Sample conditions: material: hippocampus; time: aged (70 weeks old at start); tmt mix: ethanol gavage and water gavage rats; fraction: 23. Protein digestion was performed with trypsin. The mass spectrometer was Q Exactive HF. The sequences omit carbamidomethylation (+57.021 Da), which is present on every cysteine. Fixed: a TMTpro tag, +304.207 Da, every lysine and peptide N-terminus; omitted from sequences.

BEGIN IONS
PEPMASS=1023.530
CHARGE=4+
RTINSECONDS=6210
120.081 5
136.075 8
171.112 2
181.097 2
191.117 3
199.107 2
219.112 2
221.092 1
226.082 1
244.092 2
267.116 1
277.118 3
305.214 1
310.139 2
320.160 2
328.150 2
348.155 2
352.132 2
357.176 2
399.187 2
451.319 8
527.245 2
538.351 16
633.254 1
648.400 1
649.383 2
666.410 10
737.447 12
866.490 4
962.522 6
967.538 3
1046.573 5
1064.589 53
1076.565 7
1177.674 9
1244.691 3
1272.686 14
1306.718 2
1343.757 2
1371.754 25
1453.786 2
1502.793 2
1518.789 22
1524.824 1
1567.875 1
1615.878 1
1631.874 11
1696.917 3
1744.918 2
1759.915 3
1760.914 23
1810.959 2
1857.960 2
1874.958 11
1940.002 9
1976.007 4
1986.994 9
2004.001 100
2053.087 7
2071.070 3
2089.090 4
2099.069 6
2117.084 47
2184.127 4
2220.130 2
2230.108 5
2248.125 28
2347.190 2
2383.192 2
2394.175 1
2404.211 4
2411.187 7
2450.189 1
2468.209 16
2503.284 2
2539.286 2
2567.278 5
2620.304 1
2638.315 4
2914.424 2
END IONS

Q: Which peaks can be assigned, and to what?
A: y1 = 451.319 | y2 = 538.351 | y3 = 666.410 | y4 = 737.447 | y5 = 866.490 | y6 = 967.538 | y7 = 1064.589 | y8 = 1177.674 | y9 = 1306.718 | y10 = 1453.786 | y11 = 1524.824 | b6 = 962.522 | b7 = 1076.565 | b9 = 1272.686 | b10 = 1371.754 | b11 = 1518.789 | b12 = 1631.874 | b13 = 1760.914 | b14 = 1874.958 | b15 = 2004.001 | b16 = 2117.084 | b17 = 2248.125 | b18 = 2411.187 | b19 = 2468.209 | b20 = 2567.278 | b21 = 2638.315 | b23 = 2914.424 | y3-18 = 648.400 | y3-17 = 649.383 | y7-18 = 1046.573 | y16-17 = 2071.070 | b12-64 = 1567.875 | b13-64 = 1696.917 | b14-64 = 1810.959 | b15-64 = 1940.002 | b16-64 = 2053.087 | b16-18 = 2099.069 | b17-64 = 2184.127 | b17-18 = 2230.108 | b18-64 = 2347.190 | b18-17 = 2394.175 | b19-64 = 2404.211 | b19-18 = 2450.189 | b20-64 = 2503.284 | b21-18 = 2620.304 | a9 = 1244.691 | a10 = 1343.757 | a15 = 1976.007 | a16 = 2089.090 | a17 = 2220.130 | a18 = 2383.192 | a20 = 2539.286 | internal VA = 171.112 | internal PT-18 = 181.097 | internal AF-28 = 191.117 | internal PT = 199.107 | internal AF = 219.112 | internal YG = 221.092 | internal EN-18 = 226.082 | internal EN = 244.092 | internal FE = 277.118 | internal PTE-18 = 310.139 | internal YGV = 320.160 | internal PTE = 328.150 | internal AFE = 348.155 | internal MYG = 352.132 | internal LEN = 357.176 | internal PTEA = 399.187 | internal PTEAQ = 527.245 | immonium F = 120.081 | immonium Y = 136.075 | tag ion = 305.214

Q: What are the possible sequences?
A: SAIRDDNPVVM[Oxidation]LENELMYGVAFELPTEAQSK
Probability correct: 99%
Next best: none close

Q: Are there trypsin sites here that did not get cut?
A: 1, located after R4.